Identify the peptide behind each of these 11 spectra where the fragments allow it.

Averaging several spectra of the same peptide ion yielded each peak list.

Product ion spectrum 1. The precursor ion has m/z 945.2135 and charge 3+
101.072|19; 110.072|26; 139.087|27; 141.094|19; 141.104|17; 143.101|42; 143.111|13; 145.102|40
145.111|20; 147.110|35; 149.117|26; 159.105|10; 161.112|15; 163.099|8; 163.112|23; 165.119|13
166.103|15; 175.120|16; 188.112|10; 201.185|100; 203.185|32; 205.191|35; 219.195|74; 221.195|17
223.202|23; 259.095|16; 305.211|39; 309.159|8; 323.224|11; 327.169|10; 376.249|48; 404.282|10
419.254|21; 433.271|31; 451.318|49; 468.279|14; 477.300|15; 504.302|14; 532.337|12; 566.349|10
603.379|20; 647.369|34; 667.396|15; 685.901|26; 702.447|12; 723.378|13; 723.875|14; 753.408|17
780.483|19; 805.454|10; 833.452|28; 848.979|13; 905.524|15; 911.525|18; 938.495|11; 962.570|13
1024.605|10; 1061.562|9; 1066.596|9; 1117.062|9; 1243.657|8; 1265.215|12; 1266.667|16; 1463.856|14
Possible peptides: {"[iTRAQ8plex]-ATFEQGK[iTRAQ8plex]PTQLLMLTDK[iTRAQ8plex]": "firm"}
Modified residues: an iTRAQ 8-plex tag on the N-terminus, an iTRAQ 8-plex tag on K7 and an iTRAQ 8-plex tag on K17
Elemental formula: C106[13C]21H213N30[15N]3O36S
Explained intensity: 27%
Ions assigned: y1 451.32 | y2 566.35 | y3 667.40 | y4 780.48 | y5 911.53 | y6 1024.61 | y10 1463.86 | b1 376.25 | b2 477.30 | b4 753.41 | b6 938.50 | b7^2+ 685.90 | b10^2+ 848.98 | b11^2+ 905.52 | y6-NH3^2+ 504.30 | PTQ-H2O internal 309.16 | PTQ internal 327.17 | imm(Q) 101.07 | intact tag 305.21

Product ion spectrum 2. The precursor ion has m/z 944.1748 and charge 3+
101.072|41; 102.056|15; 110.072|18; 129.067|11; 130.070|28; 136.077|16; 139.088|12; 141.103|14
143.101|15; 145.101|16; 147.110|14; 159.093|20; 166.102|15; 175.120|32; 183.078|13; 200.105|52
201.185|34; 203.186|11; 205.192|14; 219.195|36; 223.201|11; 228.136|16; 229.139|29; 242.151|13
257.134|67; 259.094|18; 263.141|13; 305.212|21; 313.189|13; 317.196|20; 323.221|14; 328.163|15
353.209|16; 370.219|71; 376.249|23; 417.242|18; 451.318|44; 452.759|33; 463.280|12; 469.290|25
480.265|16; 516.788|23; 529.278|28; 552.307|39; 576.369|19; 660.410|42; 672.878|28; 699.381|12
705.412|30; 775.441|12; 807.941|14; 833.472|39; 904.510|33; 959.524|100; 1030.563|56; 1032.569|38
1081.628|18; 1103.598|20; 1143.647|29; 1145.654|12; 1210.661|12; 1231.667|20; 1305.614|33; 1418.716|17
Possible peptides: {"[iTRAQ8plex]-ASLEQAQAQLAQAELNLQDSTLIA": "good"}
Modified residues: an iTRAQ 8-plex tag on the N-terminus
Elemental formula: C114[13C]7H204N33[15N]O43
Explained intensity: 19%
Protein match: UPF0194 membrane protein YbhG (ybhG, P75777)
Ions assigned: b1 376.25 | b2 463.28 | b3 576.37 | b4 705.41 | b5 833.47 | b6 904.51 | b7 1032.57 | b8 1103.60 | b9 1231.67 | imm(Q) 101.07 | imm(E) 102.06 | intact tag 305.21

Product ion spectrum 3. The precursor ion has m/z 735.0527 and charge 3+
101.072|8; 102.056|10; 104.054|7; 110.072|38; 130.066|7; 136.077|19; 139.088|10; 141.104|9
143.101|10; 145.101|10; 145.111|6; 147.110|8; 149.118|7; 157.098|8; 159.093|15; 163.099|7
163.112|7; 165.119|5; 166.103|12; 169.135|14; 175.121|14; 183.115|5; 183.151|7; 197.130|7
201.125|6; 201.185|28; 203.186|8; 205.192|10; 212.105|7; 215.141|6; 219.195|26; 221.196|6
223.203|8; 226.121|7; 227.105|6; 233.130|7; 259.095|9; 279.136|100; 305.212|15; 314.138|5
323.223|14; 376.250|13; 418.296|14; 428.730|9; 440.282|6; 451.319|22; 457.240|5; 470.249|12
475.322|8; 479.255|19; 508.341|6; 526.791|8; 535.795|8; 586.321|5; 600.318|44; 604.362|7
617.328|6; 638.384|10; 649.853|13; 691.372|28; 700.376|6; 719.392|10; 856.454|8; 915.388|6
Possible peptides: {"[iTRAQ8plex]-AIDDHTLEVTLSEPVPY": "firm"}
Modified residues: an iTRAQ 8-plex tag on the N-terminus
Elemental formula: C92[13C]7H155N22[15N]O33
Explained intensity: 53%
Protein match: Periplasmic oligopeptide-binding protein OppA (oppA, P23843)
Ions assigned: y2 279.14 | b1 376.25 | b3 604.36 | b4 719.39 | b5 856.45 | b5^2+ 428.73 | b6^2+ 479.26 | b7^2+ 535.80 | b8^2+ 600.32 | b9^2+ 649.85 | b10^2+ 700.38 | b6-H2O^2+ 470.25 | b7-H2O^2+ 526.79 | b10-H2O^2+ 691.37 | PV-CO internal 169.14 | VT-H2O internal 183.12 | PV internal 197.13 | VT internal 201.13 | TL internal 215.14 | EP internal 227.11 | SEP internal 314.14 | imm(E) 102.06 | imm(H) 110.07 | imm(Y) 136.08 | intact tag 305.21

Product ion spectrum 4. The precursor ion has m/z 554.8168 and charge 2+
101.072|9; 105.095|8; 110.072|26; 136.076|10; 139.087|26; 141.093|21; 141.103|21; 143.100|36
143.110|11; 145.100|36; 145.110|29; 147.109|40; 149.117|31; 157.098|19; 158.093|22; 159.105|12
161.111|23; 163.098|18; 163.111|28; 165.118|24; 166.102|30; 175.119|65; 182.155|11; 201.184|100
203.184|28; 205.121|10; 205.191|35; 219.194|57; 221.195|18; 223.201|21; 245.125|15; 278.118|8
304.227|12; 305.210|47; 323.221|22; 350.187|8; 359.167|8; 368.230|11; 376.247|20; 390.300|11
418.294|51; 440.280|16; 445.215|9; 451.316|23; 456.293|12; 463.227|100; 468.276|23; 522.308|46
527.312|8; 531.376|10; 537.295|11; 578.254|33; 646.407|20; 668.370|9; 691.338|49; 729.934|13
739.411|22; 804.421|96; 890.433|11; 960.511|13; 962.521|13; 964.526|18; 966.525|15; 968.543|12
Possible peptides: {"[iTRAQ8plex]-IIDSNSR": "firm"}
Modified residues: an iTRAQ 8-plex tag on the N-terminus
Elemental formula: C39[13C]7H81N14[15N]O16
Explained intensity: 27%
Protein match: Acetyl-coenzyme A synthetase (acs, P27550)
Ions assigned: y1 175.12 | y4 463.23 | y5 578.25 | y6 691.34 | b1 418.29 | b2 531.38 | b3 646.41 | y1-NH3 158.09 | y2-NH3 245.13 | y3-NH3 359.17 | y4-H2O 445.22 | a1 390.30 | intact tag 305.21

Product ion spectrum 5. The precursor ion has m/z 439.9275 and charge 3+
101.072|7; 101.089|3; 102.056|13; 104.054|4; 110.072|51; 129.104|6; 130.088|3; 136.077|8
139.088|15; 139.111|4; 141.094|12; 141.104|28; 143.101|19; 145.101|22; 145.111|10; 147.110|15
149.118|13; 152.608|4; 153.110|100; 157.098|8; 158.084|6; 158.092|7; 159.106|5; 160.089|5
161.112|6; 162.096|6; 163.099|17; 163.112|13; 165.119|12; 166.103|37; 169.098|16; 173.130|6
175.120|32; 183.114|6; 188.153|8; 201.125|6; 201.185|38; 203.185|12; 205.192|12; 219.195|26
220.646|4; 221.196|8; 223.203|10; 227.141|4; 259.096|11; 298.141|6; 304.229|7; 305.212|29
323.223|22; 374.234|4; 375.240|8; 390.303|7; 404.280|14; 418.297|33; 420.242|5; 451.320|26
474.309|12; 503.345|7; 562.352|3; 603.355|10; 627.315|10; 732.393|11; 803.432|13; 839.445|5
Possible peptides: {"[iTRAQ8plex]-IPAEEVTVR": "good"}
Modified residues: an iTRAQ 8-plex tag on the N-terminus
Elemental formula: C51[13C]7H100N15[15N]O18
Explained intensity: 19%
Protein match: Argininosuccinate synthase (argG, P0A6E4)
Ions assigned: y1 175.12 | y3 375.24 | y4 474.31 | y5 603.36 | y6 732.39 | y7 803.43 | b1 418.30 | y1-NH3 158.09 | a1 390.30 | imm(E) 102.06 | intact tag 305.21

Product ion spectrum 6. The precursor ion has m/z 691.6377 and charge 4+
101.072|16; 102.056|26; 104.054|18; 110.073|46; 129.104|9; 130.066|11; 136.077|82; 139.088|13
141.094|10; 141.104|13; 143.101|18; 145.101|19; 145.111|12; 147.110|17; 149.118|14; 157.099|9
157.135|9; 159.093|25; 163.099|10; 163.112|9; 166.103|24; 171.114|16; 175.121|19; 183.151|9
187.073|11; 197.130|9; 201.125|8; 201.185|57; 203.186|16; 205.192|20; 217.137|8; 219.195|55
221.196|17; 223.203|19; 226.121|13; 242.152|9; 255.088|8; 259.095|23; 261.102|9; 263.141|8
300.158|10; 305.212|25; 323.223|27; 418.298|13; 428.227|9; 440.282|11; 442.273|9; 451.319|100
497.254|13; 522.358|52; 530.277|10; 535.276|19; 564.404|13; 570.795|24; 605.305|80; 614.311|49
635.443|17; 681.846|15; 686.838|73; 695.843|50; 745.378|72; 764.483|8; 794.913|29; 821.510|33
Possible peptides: {"[iTRAQ8plex]-HHFEVDASYVVVAALGELAK[iTRAQ8plex]": "firm"}
Modified residues: an iTRAQ 8-plex tag on the N-terminus and an iTRAQ 8-plex tag on K20
Elemental formula: C113[13C]14H199N31[15N]2O35
Explained intensity: 58%
Protein match: Pyruvate dehydrogenase E1 component (aceE, P0AFG8)
Ions assigned: y1 451.32 | y2 522.36 | y3 635.44 | y4 764.48 | y5 821.51 | b1 442.27 | b4^2+ 428.23 | b6^2+ 535.28 | b7^2+ 570.80 | b8^2+ 614.31 | b9^2+ 695.84 | b10^2+ 745.38 | b10^3+ 497.25 | b11^2+ 794.91 | b11^3+ 530.28 | b8-H2O^2+ 605.31 | b9-H2O^2+ 686.84 | VA internal 171.11 | DA internal 187.07 | VAA internal 242.15 | YV internal 263.14 | LGE internal 300.16 | imm(E) 102.06 | imm(H) 110.07 | imm(Y) 136.08 | intact tag 305.21

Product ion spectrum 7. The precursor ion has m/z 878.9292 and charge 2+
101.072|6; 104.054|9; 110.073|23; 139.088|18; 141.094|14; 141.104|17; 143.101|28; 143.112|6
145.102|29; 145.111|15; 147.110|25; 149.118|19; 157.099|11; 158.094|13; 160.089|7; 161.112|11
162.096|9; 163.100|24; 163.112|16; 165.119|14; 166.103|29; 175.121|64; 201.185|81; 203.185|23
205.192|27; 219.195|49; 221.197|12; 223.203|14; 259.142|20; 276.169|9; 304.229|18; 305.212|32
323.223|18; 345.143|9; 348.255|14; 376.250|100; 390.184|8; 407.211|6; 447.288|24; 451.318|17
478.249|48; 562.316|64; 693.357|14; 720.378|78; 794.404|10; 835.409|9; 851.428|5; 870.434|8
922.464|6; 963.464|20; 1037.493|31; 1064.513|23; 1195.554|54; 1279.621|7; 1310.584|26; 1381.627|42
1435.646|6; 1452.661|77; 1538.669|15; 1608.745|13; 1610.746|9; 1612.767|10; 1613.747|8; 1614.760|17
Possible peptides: {"[iTRAQ8plex]-AADMTGADIEAMTR": "firm"}
Modified residues: an iTRAQ 8-plex tag on the N-terminus
Elemental formula: C64[13C]7H121N20[15N]O26S2
Explained intensity: 50%
Protein match: Large ribosomal subunit protein uL11 (rplK, P0A7J7)
Ions assigned: y1 175.12 | y2 276.17 | y3 407.21 | y4 478.25 | y6 720.38 | y7 835.41 | y9 963.46 | y10 1064.51 | y11 1195.55 | y12 1310.58 | y13 1381.63 | b1 376.25 | b2 447.29 | b3 562.32 | b4 693.36 | b5 794.40 | b6 851.43 | b7 922.46 | b8 1037.49 | b10 1279.62 | y1-NH3 158.09 | y2-NH3 259.14 | y3-NH3 390.18 | a1 348.26 | TGAD internal 345.14 | imm(M) 104.05 | intact tag 305.21

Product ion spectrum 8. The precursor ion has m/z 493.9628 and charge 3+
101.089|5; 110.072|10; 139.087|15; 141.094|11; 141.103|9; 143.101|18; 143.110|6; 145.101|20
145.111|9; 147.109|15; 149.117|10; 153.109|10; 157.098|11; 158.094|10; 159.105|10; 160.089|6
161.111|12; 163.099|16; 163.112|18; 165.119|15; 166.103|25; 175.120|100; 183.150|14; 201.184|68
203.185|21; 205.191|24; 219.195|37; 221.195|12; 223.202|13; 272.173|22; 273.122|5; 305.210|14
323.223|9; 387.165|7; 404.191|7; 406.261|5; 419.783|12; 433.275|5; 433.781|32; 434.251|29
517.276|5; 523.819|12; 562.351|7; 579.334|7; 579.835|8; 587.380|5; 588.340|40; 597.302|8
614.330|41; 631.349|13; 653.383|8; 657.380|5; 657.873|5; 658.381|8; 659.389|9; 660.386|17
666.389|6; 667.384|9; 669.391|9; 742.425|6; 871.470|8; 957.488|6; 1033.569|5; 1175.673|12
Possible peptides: {"[iTRAQ8plex]-EK[iTRAQ8plex]PINDR": "firm"}
Modified residues: an iTRAQ 8-plex tag on the N-terminus and an iTRAQ 8-plex tag on K2
Elemental formula: C50[13C]14H110N18[15N]2O19
Explained intensity: 26%
Protein match: Uncharacterized protein YhhM (yhhM, P37615)
Ions assigned: y1 175.12 | y3 404.19 | y4 517.28 | y5 614.33 | y6^2+ 523.82 | b2^2+ 433.78 | b6^2+ 653.38 | y1-NH3 158.09 | y2-NH3 273.12 | y3-NH3 387.17 | y5-NH3 597.30 | a1 406.26 | intact tag 305.21

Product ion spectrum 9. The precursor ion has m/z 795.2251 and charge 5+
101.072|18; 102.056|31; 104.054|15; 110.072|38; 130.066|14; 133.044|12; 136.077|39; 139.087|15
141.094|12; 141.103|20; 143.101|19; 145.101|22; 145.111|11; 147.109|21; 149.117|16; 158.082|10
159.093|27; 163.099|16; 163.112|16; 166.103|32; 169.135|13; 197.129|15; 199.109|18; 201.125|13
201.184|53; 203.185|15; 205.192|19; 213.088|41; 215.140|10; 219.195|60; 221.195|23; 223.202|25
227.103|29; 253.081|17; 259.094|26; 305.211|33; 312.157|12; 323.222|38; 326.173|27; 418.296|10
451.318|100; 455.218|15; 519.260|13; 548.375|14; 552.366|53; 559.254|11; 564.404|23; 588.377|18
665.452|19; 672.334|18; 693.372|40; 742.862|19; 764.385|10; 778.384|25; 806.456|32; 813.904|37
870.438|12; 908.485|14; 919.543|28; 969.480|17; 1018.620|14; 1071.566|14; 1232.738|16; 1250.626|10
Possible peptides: {"[iTRAQ8plex]-HHQTYVNNAN[Deamidated]AALESLPEFANLPVEELITK[iTRAQ8plex]": "speculative", "[iTRAQ8plex]-HHQTYVNN[Deamidated]ANAALESLPEFANLPVEELITK[iTRAQ8plex]": "speculative", "[iTRAQ8plex]-HHQTYVN[Deamidated]NANAALESLPEFANLPVEELITK[iTRAQ8plex]": "speculative"}
Protein match: Superoxide dismutase [Mn] (sodA, P00448)
Ions assigned under the best match: y1 451.32 | y2 552.37 | y3 665.45 | y8 1232.74 | b10^2+ 742.86 | b11^2+ 778.38 | b11^3+ 519.26 | b12^2+ 813.90 | b13^2+ 870.44 | y6-H2O 1018.62 | b15-H2O^2+ 969.48 | PVE internal 326.17 | PVEE internal 455.22 | PEFAN internal 559.25 | PEFANL internal 672.33 | imm(Q) 101.07 | imm(E) 102.06 | imm(H) 110.07 | imm(Y) 136.08 | intact tag 305.21

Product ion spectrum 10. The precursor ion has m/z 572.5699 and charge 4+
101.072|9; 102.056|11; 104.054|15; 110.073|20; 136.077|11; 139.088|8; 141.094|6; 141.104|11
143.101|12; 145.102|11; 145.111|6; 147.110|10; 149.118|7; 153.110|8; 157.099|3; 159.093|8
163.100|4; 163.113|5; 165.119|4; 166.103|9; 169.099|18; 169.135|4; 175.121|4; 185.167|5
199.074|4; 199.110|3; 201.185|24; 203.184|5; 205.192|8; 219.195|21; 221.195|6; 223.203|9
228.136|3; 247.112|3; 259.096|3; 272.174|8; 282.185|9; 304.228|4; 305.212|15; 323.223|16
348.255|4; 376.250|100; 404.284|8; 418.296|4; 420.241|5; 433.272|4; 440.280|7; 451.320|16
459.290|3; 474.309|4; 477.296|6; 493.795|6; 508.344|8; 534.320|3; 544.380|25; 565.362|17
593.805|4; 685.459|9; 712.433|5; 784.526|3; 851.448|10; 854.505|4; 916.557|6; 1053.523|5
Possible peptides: {"[iTRAQ8plex]-ATGTSEMAPALVAAFGGK[iTRAQ8plex]": "firm"}
Modified residues: an iTRAQ 8-plex tag on the N-terminus and an iTRAQ 8-plex tag on K18
Elemental formula: C87[13C]14H167N25[15N]2O30S
Explained intensity: 37%
Protein match: PTS system glucose-specific EIICB component (ptsG, P69786)
Ions assigned: y1 451.32 | y2 508.34 | y3 565.36 | y4 712.43 | y6 854.51 | b1 376.25 | b2 477.30 | b3 534.32 | b6 851.45 | b8 1053.52 | b2-H2O 459.29 | a1 348.26 | PAL internal 282.19 | imm(E) 102.06 | imm(M) 104.05 | intact tag 305.21

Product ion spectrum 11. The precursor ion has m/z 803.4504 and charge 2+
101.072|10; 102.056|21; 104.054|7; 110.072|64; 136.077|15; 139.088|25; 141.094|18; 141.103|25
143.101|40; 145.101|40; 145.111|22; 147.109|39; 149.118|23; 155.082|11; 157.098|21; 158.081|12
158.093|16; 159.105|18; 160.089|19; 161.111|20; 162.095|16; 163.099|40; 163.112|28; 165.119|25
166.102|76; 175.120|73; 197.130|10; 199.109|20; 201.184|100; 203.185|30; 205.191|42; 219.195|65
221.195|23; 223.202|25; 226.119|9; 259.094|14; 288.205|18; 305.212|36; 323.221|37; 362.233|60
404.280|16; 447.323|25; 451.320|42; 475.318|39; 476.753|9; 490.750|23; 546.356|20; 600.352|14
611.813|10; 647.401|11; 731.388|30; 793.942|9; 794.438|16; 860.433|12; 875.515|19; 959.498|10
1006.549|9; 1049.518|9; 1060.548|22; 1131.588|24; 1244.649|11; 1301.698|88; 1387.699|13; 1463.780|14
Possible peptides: {"[iTRAQ8plex]-GLATVEMPVATGR": "firm"}
Modified residues: an iTRAQ 8-plex tag on the N-terminus
Elemental formula: C62[13C]7H120N19[15N]O21S
Explained intensity: 28%
Protein match: tRNA pseudouridine synthase C (truC, P0AA41)
Ions assigned: y1 175.12 | y6 600.35 | y7 731.39 | y8 860.43 | y9 959.50 | y10 1060.55 | y11 1131.59 | y12 1244.65 | b1 362.23 | b2 475.32 | b3 546.36 | b4 647.40 | b6 875.52 | b7 1006.55 | y1-NH3 158.09 | a2 447.32 | prec-H2O^2+ 794.44 | imm(E) 102.06 | imm(M) 104.05 | intact tag 305.21

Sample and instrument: Origin (species): Escherichia coli. Fragmentation type: HCD.